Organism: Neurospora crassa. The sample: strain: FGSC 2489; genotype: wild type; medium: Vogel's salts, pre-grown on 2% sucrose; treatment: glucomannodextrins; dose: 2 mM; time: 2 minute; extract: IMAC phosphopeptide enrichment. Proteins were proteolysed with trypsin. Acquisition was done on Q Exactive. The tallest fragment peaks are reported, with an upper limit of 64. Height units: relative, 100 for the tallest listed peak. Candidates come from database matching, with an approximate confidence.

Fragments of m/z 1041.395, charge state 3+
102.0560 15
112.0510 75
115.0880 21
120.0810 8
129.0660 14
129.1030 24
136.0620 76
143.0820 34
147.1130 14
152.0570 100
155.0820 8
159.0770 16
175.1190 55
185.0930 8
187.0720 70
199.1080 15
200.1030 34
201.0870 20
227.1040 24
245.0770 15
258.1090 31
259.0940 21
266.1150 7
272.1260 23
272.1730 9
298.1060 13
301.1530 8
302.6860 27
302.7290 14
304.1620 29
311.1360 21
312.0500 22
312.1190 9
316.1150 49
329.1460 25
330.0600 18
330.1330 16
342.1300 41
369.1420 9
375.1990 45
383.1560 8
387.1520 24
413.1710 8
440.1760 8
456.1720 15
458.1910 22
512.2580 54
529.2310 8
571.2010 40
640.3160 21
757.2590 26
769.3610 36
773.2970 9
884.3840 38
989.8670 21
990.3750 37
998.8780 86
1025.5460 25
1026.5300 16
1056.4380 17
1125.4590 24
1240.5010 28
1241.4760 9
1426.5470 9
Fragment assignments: y1 at 175.1190, y2 at 304.1620, y3 at 375.1990, y4 at 512.2580, y5 at 640.3160, y6 at 769.3610, y7 at 884.3840, y9 at 1056.4380, b2 at 143.0820, b3 at 200.1030, b4 at 329.1460, b5 at 458.1910, b6 at 529.2310, b8 at 773.2970, y10-H3PO4 at 1125.4590, y13-H3PO4 at 1426.5470, y18-H3PO4 2+ at 998.8780, b4-H2O at 311.1360, b5-H2O at 440.1760, a2 at 115.0880, a4 at 301.1530, AGE internal at 258.1090, DVG internal at 272.1260, GEE-H2O internal at 298.1060, EEA-H2O internal at 312.1190, GEE internal at 316.1150, EEA internal at 330.1330, PED internal at 342.1300, AGEE internal at 387.1520, PEDN internal at 456.1720, PEDND internal at 571.2010, imm(E) at 102.0560
First choice: AAGEEAEDVGVPEDNDADDS(ph)GDDEQHAER
Reliability: 0.99
PTMs: phosphorylation on S20; Calculated mass: 3121.1542 Da; Bond coverage: 14 of 28; Protein match: Topoisomerase 1-associated factor 1 (tof-1, Q7S2A9); Residues: 582-610; Taxon: Neurospora crassa; Order not shown by the fragments: E7-D8, V9-S20, G21-D22